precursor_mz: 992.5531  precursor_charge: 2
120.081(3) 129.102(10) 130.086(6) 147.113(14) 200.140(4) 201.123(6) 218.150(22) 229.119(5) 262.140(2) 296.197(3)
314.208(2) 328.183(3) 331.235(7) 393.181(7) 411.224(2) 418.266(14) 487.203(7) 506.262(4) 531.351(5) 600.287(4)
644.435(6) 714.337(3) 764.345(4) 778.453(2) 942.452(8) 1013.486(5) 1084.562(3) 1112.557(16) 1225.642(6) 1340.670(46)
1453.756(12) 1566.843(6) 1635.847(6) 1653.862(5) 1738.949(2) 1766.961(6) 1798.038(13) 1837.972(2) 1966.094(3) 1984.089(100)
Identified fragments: 129.102 -> y1-H2O, 130.086 -> y1-NH3, 147.113 -> y1, 200.140 -> y2-H2O, 201.123 -> y2-NH3, 218.150 -> y2, 229.119 -> internal-DL, 314.208 -> y3-NH3, 331.235 -> y3, 418.266 -> y4, 487.203 -> internal-DLEE, 531.351 -> y5, 644.435 -> y6, 714.337 -> b6, 778.453 -> y14^2, 942.452 -> b8, 1013.486 -> b9, 1084.562 -> a10, 1112.557 -> b10, 1225.642 -> b11, 1340.670 -> b12, 1453.756 -> b13, 1566.843 -> b14, 1635.847 -> b15-H2O, 1653.862 -> b15, 1738.949 -> a16, 1766.961 -> b16, 1798.038 -> y16, 1837.972 -> b17, 1984.089 -> parent
Likeliest peptide: ADLEERLDAVLDILSIAK
Assignment confidence: possible
Competing matches: ADLEERLDAVLDIISIAK [possible]
Mass alone cannot separate the I and L versions.

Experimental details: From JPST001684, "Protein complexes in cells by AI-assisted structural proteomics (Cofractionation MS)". The sample derives from Bacillus subtilis subsp. subtilis str. 168. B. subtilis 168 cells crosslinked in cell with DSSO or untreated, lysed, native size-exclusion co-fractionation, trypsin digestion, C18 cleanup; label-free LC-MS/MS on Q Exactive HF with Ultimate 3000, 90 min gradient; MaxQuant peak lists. The sample: strain: 168. Enzyme: trypsin.